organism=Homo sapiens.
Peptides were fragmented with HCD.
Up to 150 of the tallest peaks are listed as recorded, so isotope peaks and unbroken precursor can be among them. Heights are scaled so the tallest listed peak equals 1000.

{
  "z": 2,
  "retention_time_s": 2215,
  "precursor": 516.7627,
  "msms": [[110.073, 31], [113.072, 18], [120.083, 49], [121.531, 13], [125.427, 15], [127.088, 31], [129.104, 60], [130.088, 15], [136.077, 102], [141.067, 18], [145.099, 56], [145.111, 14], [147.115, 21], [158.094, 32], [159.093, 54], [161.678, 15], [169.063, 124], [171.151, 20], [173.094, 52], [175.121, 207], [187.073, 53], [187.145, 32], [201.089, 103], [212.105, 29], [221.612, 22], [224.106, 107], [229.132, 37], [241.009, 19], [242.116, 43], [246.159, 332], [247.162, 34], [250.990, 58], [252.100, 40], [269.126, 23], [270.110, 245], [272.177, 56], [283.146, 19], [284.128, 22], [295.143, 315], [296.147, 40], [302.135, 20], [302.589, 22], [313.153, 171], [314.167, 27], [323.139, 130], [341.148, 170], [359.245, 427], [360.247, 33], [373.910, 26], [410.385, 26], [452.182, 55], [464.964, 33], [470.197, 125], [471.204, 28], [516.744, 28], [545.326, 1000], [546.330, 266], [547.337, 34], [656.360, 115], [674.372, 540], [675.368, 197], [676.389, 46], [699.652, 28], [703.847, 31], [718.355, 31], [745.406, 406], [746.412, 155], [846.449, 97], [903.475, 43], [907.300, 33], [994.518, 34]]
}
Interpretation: EGTAEWIAR, 99%
Modified residues: none; Share of listed intensity explained: 69%; Bond coverage: 8 of 8; Species: Homo sapiens; Order taken from the database: none
Labelled peaks: internal TA-CO 145.099, y1-NH3 158.094, imm. W 159.093, b2-H2O 169.063, internal TA 173.094, y1 175.121, b2 187.073, internal AE 201.089, y2-NH3 229.132, y2 246.159, y2 M+1 247.162, b3-H2O 270.110, b4-H2O 341.148, y3 359.245, y3 M+1 360.247, b5-H2O 470.197, b5-H2O M+1 471.204, y4 545.326, y4 M+1 546.330, y4 M+2 547.337, y5-H2O 656.360, y5 674.372, y6 745.406, y6 M+1 746.412, y7 846.449, y8 903.475